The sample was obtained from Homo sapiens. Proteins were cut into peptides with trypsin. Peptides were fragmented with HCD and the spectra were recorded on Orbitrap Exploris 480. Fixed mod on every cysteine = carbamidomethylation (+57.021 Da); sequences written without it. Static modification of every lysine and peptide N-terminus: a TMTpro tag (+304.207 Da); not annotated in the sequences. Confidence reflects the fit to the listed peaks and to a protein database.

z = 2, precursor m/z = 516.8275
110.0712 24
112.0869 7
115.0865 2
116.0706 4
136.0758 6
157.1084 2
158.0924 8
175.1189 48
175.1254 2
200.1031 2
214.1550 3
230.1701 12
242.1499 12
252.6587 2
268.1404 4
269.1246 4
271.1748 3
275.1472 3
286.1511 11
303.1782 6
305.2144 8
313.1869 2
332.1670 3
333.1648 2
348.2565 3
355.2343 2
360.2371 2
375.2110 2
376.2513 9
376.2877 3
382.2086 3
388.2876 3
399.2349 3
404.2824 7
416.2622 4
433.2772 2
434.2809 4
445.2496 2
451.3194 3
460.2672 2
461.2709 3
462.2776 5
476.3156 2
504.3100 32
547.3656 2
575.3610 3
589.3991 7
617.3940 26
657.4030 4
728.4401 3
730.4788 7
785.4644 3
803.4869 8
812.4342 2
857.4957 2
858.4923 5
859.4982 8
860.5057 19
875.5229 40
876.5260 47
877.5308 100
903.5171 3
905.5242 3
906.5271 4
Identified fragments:
- y1, 175.1189
- y2, 303.1782
- y3, 416.2622
- y6, 657.4030
- b1, 376.2513
- b4, 617.3940
- b5, 730.4788
- y1-H2O, 157.1084
- y1-NH3, 158.0924
- y2-NH3, 286.1511
- y3-NH3, 399.2349
- a1, 348.2565
- a4, 589.3991
- internal LGA, 242.1499
- internal AIQ, 313.1869
- internal LGAI, 355.2343
- imm. R-NH3, 112.0869
- cleaved tag, 305.2144
Peptide candidates:
- ALGAIQR (80%)
- AAAVIQR (5%)
- anything else (15%)
More than one sequence is compatible with the scan.
Neutral mass: 1031.640 Da